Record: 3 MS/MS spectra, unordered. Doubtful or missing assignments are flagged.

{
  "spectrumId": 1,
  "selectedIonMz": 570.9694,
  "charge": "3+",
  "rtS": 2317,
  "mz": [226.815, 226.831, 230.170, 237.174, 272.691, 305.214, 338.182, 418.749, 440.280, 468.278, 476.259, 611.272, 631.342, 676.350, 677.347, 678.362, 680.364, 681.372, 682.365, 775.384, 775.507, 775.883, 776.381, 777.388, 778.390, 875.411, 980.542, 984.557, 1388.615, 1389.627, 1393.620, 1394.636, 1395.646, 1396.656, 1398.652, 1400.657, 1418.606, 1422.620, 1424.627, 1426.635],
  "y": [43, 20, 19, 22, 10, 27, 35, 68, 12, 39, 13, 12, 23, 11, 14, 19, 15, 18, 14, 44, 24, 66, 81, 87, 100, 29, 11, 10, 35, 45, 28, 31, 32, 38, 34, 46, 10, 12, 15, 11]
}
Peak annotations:
418.749	y4²⁺
476.259	y5²⁺ +D
468.278	b1 +(tmtpro)-Y
631.342	b2 +Y
875.411	b4 +ED
440.280	a1
305.214	tag ion
Putative IDs:
- (tmtpro)-YYEDNK(tmtpro)DR, probability 99%
Mass error: -0.4 ppm

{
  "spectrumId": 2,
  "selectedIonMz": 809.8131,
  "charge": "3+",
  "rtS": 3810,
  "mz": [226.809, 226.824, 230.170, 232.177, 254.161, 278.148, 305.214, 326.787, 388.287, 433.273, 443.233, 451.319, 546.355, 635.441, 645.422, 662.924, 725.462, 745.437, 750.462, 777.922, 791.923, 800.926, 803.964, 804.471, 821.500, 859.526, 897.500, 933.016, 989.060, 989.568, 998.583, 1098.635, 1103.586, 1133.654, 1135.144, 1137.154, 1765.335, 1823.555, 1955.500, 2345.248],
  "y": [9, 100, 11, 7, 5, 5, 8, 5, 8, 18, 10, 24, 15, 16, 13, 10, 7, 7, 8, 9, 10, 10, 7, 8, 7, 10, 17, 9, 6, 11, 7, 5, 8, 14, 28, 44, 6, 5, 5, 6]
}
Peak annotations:
451.319	y1 +K(tmtpro)
635.441	y3 +AI
750.462	y4 +D
821.500	y5 +A
662.924	y7²⁺ +AK(tmtpro)
433.273	b1 +(tmtpro)-Q
546.355	b2 +I
645.422	b3 +V
859.526	b5 +VD
1103.586	b7 +ED
803.964	b9²⁺ +AK(tmtpro)
989.060	b13²⁺
804.471	y5-NH3
933.016	y12-NH3²⁺
989.568	y13-NH3²⁺
305.214	tag ion
Putative IDs:
- (tmtpro)-QIVVDEDAK(tmtpro)ADAIK(tmtpro), probability 99%
Mass error: -1.1 ppm

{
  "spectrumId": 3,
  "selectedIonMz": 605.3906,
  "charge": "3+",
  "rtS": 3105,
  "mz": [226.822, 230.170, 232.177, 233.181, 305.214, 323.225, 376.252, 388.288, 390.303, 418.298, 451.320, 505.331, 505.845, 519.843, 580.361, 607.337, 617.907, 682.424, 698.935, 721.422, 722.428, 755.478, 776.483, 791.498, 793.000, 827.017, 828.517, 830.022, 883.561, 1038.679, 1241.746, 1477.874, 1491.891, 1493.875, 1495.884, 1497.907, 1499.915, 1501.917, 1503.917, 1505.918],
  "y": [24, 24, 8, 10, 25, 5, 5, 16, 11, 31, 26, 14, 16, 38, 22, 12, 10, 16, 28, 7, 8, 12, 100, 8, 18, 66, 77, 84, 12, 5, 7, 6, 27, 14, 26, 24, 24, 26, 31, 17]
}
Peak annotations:
451.320	y1 +K(tmtpro)
580.361	y2 +E
776.483	y4 +PV
698.935	y7²⁺ +STK(tmtpro)
418.298	b1 +(tmtpro)-L
505.331	b2 +S
1038.679	b4 +TK(tmtpro)
519.843	b4²⁺
617.907	b6²⁺ +PV
682.424	b7²⁺ +E
390.303	a1
305.214	tag ion
Putative IDs:
- (tmtpro)-LSTK(tmtpro)PVEK(tmtpro), probability 75%
- (tmtpro)-ISTK(tmtpro)PVEK(tmtpro), probability 25%

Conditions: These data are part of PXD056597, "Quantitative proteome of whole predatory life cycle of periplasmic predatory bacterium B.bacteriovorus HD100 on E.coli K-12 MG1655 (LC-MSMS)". Sample species: Bdellovibrio bacteriovorus HD100. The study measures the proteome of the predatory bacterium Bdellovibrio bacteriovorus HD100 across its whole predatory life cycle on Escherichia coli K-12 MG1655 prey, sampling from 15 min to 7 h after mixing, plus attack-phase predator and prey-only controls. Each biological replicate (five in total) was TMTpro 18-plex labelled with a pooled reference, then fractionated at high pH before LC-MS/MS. The proteins underwent trypsin digestion. The experiment used Orbitrap Fusion Lumos as its mass spectrometer.